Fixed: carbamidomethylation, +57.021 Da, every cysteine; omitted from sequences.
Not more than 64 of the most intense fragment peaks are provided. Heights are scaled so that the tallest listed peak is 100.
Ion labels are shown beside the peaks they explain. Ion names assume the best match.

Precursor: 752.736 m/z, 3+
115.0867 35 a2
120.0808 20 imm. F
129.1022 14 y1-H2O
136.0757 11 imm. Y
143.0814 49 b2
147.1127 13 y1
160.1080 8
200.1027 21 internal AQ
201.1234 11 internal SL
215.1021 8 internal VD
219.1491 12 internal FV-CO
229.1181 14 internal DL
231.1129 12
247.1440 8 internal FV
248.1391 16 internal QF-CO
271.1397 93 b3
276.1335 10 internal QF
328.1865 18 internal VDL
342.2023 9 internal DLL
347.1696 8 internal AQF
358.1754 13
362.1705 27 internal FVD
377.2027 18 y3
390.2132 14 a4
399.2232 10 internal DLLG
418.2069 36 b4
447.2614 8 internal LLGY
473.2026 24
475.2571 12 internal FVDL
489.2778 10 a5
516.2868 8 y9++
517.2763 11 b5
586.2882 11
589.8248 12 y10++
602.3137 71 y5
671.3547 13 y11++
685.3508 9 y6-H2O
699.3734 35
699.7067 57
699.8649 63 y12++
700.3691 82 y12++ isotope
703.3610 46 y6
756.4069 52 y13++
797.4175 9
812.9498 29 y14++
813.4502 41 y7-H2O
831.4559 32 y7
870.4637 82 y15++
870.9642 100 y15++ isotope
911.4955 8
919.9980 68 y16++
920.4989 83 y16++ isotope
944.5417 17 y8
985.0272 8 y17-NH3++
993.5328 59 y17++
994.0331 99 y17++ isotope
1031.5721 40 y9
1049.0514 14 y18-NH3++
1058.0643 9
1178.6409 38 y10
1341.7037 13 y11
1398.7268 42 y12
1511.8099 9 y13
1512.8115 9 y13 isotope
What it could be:
1) AAQFVDLLGYFSLKTPQTEK	firm
PTMs: none | Molecular formula: C105H162N24O31 | Share of listed intensity explained: 90% | Backbone bonds with an ion: 16 of 19 | Protein: E3 ubiquitin-protein ligase UBR4 (UBR4, Q5T4S7) | Location: 3465-3484 | Stretches of unproven order: P16-Q17, T18-E19

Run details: This sample is of Homo sapiens origin. Proteins were proteolysed with trypsin. Acquired with HCD fragmentation.